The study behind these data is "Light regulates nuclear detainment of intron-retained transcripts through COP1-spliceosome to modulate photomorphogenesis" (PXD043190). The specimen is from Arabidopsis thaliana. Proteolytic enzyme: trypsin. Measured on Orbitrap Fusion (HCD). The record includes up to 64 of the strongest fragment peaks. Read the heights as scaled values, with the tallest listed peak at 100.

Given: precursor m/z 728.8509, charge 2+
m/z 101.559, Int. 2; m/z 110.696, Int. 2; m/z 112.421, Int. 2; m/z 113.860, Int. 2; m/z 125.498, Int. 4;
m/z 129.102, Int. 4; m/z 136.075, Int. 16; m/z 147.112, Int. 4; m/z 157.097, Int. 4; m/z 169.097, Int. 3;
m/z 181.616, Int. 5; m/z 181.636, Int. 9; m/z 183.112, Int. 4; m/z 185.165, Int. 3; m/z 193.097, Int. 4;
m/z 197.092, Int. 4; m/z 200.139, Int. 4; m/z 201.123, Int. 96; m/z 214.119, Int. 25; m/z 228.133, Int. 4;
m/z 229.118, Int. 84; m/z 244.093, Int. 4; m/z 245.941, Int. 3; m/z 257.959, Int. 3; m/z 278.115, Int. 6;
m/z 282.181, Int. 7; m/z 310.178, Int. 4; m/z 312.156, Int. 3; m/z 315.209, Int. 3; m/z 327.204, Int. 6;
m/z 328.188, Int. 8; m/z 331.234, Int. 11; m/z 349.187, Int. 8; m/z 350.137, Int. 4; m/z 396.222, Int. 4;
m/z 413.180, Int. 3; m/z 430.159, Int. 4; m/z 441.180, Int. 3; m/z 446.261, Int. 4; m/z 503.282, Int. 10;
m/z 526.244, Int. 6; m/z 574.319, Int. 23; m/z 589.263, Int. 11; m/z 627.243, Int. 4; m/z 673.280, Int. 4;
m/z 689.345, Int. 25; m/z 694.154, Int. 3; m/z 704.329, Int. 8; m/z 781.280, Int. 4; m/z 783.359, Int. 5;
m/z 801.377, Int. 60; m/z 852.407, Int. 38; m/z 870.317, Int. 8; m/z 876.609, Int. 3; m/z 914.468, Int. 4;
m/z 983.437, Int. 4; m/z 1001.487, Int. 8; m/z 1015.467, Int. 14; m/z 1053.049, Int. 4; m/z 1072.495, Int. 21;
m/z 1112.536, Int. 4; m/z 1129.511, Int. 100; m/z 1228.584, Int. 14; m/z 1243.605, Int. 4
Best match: DLVGGYYDAGDAIK [high]
Modifications: none
Molecular formula: C65H97N15O23
Mass error: -0.6 ppm
Intensity explained: 69%
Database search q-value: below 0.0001
Measured neutral mass: 1455.687 Da
Fragment matches: [(129.102, "y(1)-H2O"), (136.075, "imm. Y"), (147.112, "y(1)"), (157.097, "internal-VG"), (201.123, "a(2)"), (214.119, "internal-VGG"), (229.118, "b(2)"), (244.093, "internal-DAG"), (278.115, "internal-GGY"), (310.178, "b(3)-H2O"), (327.204, "internal-LVGG"), (328.188, "b(3)"), (331.234, "y(3)"), (350.137, "internal-YDA"), (441.180, "internal-GGYY"), (446.261, "y(4)"), (503.282, "y(5)"), (574.319, "y(6)"), (689.345, "y(7)"), (852.407, "y(8)"), (1015.467, "y(9)"), (1072.495, "y(10)"), (1129.511, "y(11)"), (1228.584, "y(12)")]